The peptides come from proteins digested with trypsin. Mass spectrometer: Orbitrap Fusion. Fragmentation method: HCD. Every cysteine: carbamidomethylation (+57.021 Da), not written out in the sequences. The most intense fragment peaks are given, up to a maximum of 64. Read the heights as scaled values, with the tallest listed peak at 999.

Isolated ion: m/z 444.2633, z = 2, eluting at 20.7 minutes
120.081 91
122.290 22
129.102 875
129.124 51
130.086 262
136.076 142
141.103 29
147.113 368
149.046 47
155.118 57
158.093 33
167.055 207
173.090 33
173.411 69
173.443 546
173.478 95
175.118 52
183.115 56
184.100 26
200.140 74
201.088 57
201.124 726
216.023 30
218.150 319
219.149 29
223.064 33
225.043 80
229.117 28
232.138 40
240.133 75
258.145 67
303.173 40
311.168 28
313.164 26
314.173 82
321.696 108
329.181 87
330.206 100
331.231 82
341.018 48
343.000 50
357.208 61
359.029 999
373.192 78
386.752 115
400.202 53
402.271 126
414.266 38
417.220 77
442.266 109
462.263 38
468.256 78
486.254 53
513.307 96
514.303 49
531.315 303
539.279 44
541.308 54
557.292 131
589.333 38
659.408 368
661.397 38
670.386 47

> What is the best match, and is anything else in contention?
#1 DLKEAIAK, probability 99%

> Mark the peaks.
129.10 = y1-H2O+, 130.09 = y1-NH3+, 147.11 = y1+, 173.09 = internal EA-CO, 200.14 = y2-H2O+, 201.09 = internal EA, 201.12 = a2+, 218.15 = y2+, 229.12 = b2+, 240.13 = internal KE-H2O, 258.15 = internal KE, 311.17 = internal KEA-H2O, 314.17 = internal EAI, 321.70 = y6-NH3++, 329.18 = internal KEA, 330.21 = y6++, 331.23 = y3+, 357.21 = b3+, 386.75 = y7++, 402.27 = y4+, 442.27 = internal LKEA, 486.25 = b4+, 513.31 = y5-H2O+, 531.32 = y5+, 539.28 = b5-H2O+, 557.29 = b5+, 659.41 = y6+, 670.39 = b6+

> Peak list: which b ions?
b2, b3, b4, b5 and b6.

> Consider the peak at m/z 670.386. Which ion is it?
At m/z 670.386 the ion is b6+, which denotes the first 6 residues (DLKEAI), charge 1+.

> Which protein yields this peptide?
Protein RecA (recA, Q8RFY0), residues 336 to 343.

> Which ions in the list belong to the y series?
y1, y2, y3, y4, y5, y6 and y7.